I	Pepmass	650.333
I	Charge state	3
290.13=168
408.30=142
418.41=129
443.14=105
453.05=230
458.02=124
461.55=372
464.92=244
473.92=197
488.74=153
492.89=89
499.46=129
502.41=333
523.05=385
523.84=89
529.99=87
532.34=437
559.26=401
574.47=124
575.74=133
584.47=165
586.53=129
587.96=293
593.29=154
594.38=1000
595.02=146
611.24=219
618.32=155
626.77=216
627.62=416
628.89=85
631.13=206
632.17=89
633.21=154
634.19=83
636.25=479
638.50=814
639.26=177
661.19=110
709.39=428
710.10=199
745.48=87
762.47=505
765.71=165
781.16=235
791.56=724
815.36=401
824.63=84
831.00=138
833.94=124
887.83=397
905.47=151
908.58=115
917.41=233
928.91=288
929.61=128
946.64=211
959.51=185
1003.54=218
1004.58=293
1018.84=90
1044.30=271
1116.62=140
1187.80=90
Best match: VHLPVDQ(deam)GGVLATENQN(deam)R - 55%; else VHLPVDQ(deam)GGVLATENQ(deam)NR - 30%; else VHLPVDQ(deam)GGVLATEN(deam)QNR - 10%
These differ only in where the modification sits.
Organism: Serendipita vermifera | Measured neutral mass: 1947.977 Da
Fragment matches for the first candidate: y2 at 290.13 | y3 at 418.41 | b9++ at 453.05 | y8++ at 473.92 | b10++ at 502.41 | y9++ at 523.05 | y4 at 532.34 | b11++ at 559.26 | b12++ at 594.38 | y5 or b6 at 661.19 | b14++ at 709.39 | y6-NH3 at 745.48 | y6 at 762.47 | b17++ at 887.83 | y8 at 946.64 | b10 at 1003.54 | b11 at 1116.62 | b12 at 1187.80

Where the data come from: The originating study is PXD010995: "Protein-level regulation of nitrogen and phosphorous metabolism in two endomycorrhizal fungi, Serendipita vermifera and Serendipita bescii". The biological source of the sample is Serendipita vermifera MAFF 305830. Experimental condition: method: 2D LC-MS/MS, LTQ Orbitrap. Protease: trypsin. Low-resolution MS/MS; allow 0.5 m/z on fragment masses.